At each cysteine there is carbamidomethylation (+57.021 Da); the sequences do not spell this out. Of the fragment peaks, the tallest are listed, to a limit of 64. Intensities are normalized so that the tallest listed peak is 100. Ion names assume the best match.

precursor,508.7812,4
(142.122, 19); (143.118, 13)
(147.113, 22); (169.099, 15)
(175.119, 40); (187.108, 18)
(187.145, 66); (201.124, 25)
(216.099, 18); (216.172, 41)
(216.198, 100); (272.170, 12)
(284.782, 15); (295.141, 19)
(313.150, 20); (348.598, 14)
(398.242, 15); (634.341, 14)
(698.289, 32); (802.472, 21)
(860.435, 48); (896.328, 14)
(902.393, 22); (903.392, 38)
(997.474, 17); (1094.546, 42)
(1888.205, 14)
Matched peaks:
ion	m/z
y1+ +R	175.119
y5+	634.341
y7+ +PE	860.435
y9+ +PH	1094.546
a2+	187.145
PSQ-H2O internal	295.141
PSQ internal	313.150
Top candidate: LTGKPSQILPHPELCSVR (high, 90%)
PTMs: only the fixed ones
Calculated monoisotopic mass: 2031.0935 Da
Cleavages seen: 4 of 17
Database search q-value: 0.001
Species: Mus musculus
Measured neutral mass: 2031.096 Da
Order taken from the database: L1-L9, P10-H11, P12-E13, L14-V17

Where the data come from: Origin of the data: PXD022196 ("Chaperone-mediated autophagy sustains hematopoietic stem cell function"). Taxon: Mus musculus. Experimental condition: material: LSK cells (Lin- Sca-1+ c-Kit+ hematopoietic stem and progenitor cells); method: GeLC-MS/MS, Q Exactive HF, positive ion mode; fraction: gel band 04. Peptides were generated by digestion with trypsin.